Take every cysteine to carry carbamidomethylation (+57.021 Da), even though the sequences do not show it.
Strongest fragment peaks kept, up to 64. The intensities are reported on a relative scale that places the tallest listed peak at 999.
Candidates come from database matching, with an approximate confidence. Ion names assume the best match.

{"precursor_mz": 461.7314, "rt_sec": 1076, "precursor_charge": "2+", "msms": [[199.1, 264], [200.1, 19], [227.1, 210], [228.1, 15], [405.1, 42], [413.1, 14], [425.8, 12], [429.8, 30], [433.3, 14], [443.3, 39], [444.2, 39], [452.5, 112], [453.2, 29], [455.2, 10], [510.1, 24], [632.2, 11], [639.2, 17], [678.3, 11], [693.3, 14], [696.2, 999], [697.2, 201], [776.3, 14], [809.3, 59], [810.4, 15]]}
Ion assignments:
* 510.1 = y4
* 696.2 = y6 +GE
* 809.3 = y7 +L
* 405.1 = y7++
* 227.1 = b2 +LL
* 413.1 = b4 +GE
* 776.3 = b7 +M[Oxidation]SE
* 199.1 = a2
* 452.5 = parent-H2O++
* 697.2 = y6 13C
* 810.4 = y7 13C
Leading candidate: LLGEM[Oxidation]SEK - 99%
Mods: oxidation on M5; Molecular formula: C38H67N9O15S; Monoisotopic mass: 921.4477 Da; Precursor mass error: +0.6 ppm; Bond coverage: 4 of 7; Measured neutral mass: 921.448 Da; Peptide ends: one end was not made by the enzyme; Order taken from the database: G3-E4, M5-E7

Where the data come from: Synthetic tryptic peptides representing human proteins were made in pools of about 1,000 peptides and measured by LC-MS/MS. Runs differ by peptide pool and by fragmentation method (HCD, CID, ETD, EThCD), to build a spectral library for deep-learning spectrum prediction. Experimental condition: run type: standard; material: synthetic tryptic peptide pool. Tandem mass spectra were obtained on Orbitrap Fusion ETD by means of CID fragmentation. Expect fragment mass errors of up to 0.5 m/z. Origin: chemical peptide synthesis.